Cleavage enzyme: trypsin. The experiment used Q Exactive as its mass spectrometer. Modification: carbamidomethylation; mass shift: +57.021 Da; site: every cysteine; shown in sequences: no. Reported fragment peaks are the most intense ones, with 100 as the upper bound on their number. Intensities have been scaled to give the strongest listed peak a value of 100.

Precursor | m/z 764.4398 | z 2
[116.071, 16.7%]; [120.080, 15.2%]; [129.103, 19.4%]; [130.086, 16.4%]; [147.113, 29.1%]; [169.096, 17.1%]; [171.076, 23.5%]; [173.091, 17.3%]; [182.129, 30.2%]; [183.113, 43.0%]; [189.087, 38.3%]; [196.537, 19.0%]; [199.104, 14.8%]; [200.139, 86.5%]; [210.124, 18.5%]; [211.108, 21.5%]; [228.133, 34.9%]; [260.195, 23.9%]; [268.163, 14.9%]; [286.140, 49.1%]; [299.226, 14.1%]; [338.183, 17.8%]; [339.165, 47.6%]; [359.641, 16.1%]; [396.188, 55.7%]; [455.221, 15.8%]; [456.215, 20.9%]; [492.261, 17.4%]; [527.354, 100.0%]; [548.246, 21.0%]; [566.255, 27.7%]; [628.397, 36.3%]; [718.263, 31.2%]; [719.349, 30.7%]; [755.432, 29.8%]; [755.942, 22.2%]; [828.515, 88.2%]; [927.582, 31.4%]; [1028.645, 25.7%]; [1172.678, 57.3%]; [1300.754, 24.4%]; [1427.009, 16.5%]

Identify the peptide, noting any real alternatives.
QVQGSTVSITPAVIK (0.99)

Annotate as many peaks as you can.
129.103 y1-H2O, 130.086 y1-NH3, 147.113 y1, 169.096 internal PA, 171.076 internal ST-H2O, 189.087 internal ST, 200.139 a2, 210.124 b2-H2O, 211.108 b2-NH3, 228.133 b2, 260.195 y2, 268.163 internal PAV, 338.183 b3-H2O, 339.165 b3-NH3, 396.188 b4-NH3, 527.354 y5, 628.397 y6, 755.432 precursor-H2O^2, 755.942 precursor-NH3^2, 828.515 y8, 927.582 y9, 1028.645 y10, 1172.678 y12, 1300.754 y13